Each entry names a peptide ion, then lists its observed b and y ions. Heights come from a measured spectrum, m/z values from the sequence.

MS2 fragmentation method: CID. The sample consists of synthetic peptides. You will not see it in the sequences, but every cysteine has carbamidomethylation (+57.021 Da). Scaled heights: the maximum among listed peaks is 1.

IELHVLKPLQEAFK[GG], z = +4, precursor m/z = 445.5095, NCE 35
204.616 / 0.030 = y(2)++;
243.134 / 0.050 = b(2);
261.156 / 0.090 = y(1);
296.676 / 0.010 = b(5)++;
353.218 / 0.010 = b(6)++;
391.245 / 0.060 = b(10)+++;
408.224 / 0.200 = y(2);
417.266 / 1.000 = b(7)++;
425.227 / 0.030 = y(6)++;
429.587 / 0.040 = y(10)+++;
434.259 / 0.250 = b(11)+++;
457.938 / 0.330 = b(12)+++;
473.753 / 0.010 = y(7)++;
475.273 / 0.080 = y(11)+++;
479.261 / 0.060 = y(3);
493.277 / 0.020 = b(4);
506.961 / 0.050 = b(13)+++;
512.968 / 0.280 = y(12)+++;
522.334 / 0.010 = b(9)++;
537.801 / 0.080 = y(8)++;
555.982 / 0.950 = y(13)+++;
586.364 / 0.040 = b(10)++;
592.345 / 0.020 = b(5);
594.343 / 0.030 = y(9)++;
608.304 / 0.020 = y(4);
650.885 / 0.050 = b(11)++;
686.403 / 0.110 = b(12)++;
705.429 / 0.020 = b(6);
712.406 / 0.030 = y(11)++

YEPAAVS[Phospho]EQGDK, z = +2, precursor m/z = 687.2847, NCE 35
293.113 / 0.130 = b(2);
319.161 / 0.020 = y(3);
447.220 / 0.030 = y(4);
461.203 / 0.030 = b(4);
492.705 / 0.580 = y(9)++;
532.240 / 0.090 = b(5);
541.232 / 1.000 = y(10)++;
576.262 / 0.020 = y(5);
631.309 / 0.160 = b(6);
743.261 / 0.210 = y(6);
842.329 / 0.070 = y(7);
913.366 / 0.050 = y(8);
984.403 / 0.060 = y(9);
1055.408 / 0.020 = b(9);
1081.456 / 0.220 = y(10);
1227.457 / 0.010 = b(11)

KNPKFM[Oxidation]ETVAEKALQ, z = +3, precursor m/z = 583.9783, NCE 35
243.145 / 0.060 = b(2);
260.160 / 0.040 = y(2);
331.198 / 0.010 = y(3);
340.198 / 0.020 = b(3);
379.724 / 0.010 = y(7)++;
381.702 / 0.020 = b(6)++;
446.223 / 0.040 = b(7)++;
459.293 / 0.070 = y(4);
468.293 / 0.030 = b(4);
496.747 / 0.080 = b(8)++;
546.281 / 0.220 = b(9)++;
568.287 / 0.030 = y(10)++;
588.335 / 0.050 = y(5);
615.361 / 0.030 = b(5);
641.821 / 0.020 = y(11)++;
646.321 / 0.080 = b(11)++;
659.372 / 0.540 = y(6);
705.869 / 0.110 = y(12)++;
710.369 / 0.090 = b(12)++;
745.887 / 0.190 = b(13)++;
754.395 / 1.000 = y(13)++;
758.441 / 0.210 = y(7);
762.397 / 0.030 = b(6);
802.429 / 0.740 = b(14)++;
811.416 / 0.880 = y(14)++;
859.488 / 0.080 = y(8);
891.439 / 0.030 = b(7);
988.531 / 0.030 = y(9);
992.487 / 0.010 = b(8);
1282.635 / 0.010 = y(11);
1291.635 / 0.010 = b(11)

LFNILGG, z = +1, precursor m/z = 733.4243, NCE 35
261.160 / 0.010 = b(2);
375.203 / 0.160 = b(3);
473.272 / 0.040 = y(5);
488.287 / 0.380 = b(4);
601.371 / 1.000 = b(5);
620.340 / 0.020 = y(6);
658.392 / 0.310 = b(6)

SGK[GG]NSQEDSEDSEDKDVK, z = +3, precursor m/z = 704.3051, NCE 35
245.155 / 0.010 = y(4)++;
246.181 / 0.190 = y(2);
358.670 / 0.010 = b(6)++;
387.199 / 0.100 = b(3);
489.303 / 0.060 = y(4);
501.242 / 0.040 = b(4);
576.257 / 0.040 = y(10)++;
588.274 / 0.010 = b(5);
633.770 / 0.110 = y(11)++;
698.292 / 0.010 = y(12)++;
754.293 / 0.010 = b(13)++;
762.321 / 0.040 = y(13)++;
805.837 / 0.150 = y(14)++;
811.806 / 0.080 = b(14)++;
820.405 / 0.040 = y(7);
845.375 / 0.050 = b(7);
862.858 / 0.400 = y(15)++;
875.854 / 0.030 = b(15)++;
933.367 / 1.000 = b(16)++;
935.432 / 0.080 = y(8);
960.402 / 0.070 = b(8);
982.901 / 0.060 = b(17)++;
1151.506 / 0.020 = y(10);
1266.533 / 0.010 = y(11);
1291.503 / 0.020 = b(11);
1622.605 / 0.020 = b(14)

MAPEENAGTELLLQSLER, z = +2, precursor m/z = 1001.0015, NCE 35
417.246 / 0.020 = y(3);
504.278 / 0.080 = y(4);
558.223 / 0.020 = b(5);
601.343 / 0.020 = y(10)++;
632.336 / 0.120 = y(5);
672.266 / 0.030 = b(6);
722.394 / 0.040 = y(13)++;
743.303 / 0.050 = b(7);
745.420 / 0.250 = y(6);
786.915 / 0.030 = y(14)++;
800.324 / 0.030 = b(8);
851.436 / 0.050 = y(15)++;
858.504 / 0.130 = y(7);
899.963 / 1.000 = y(16)++;
901.372 / 0.060 = b(9);
935.481 / 0.100 = y(17)++;
971.588 / 0.140 = y(8);
1030.415 / 0.040 = b(10);
1100.631 / 0.080 = y(9);
1143.499 / 0.050 = b(11);
1201.679 / 0.070 = y(10);
1256.583 / 0.090 = b(12);
1258.700 / 0.170 = y(11);
1329.737 / 0.090 = y(12);
1369.667 / 0.070 = b(13);
1443.780 / 0.060 = y(13);
1497.725 / 0.090 = b(14);
1572.823 / 0.040 = y(14);
1584.757 / 0.020 = b(15);
1697.841 / 0.020 = b(16);
1701.865 / 0.010 = y(15);
1826.884 / 0.020 = b(17)

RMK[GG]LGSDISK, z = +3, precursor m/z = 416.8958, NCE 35
147.113 / 0.030 = y(1);
234.145 / 0.060 = y(2);
265.647 / 0.300 = b(3)++;
275.148 / 0.020 = y(5)++;
288.149 / 0.180 = b(2);
303.658 / 0.080 = y(6)++;
322.189 / 0.760 = b(4)++;
347.229 / 0.100 = y(3);
350.700 / 0.210 = b(5)++;
360.200 / 0.120 = y(7)++;
394.216 / 0.070 = b(6)++;
451.729 / 0.100 = b(7)++;
462.256 / 0.130 = y(4);
481.269 / 0.130 = y(8)++;
508.271 / 0.060 = b(8)++;
530.287 / 0.200 = b(3);
549.288 / 0.280 = y(5);
551.787 / 0.070 = b(9)++;
606.309 / 1.000 = y(6);
643.371 / 0.070 = b(4);
700.392 / 0.020 = b(5);
719.393 / 0.140 = y(7)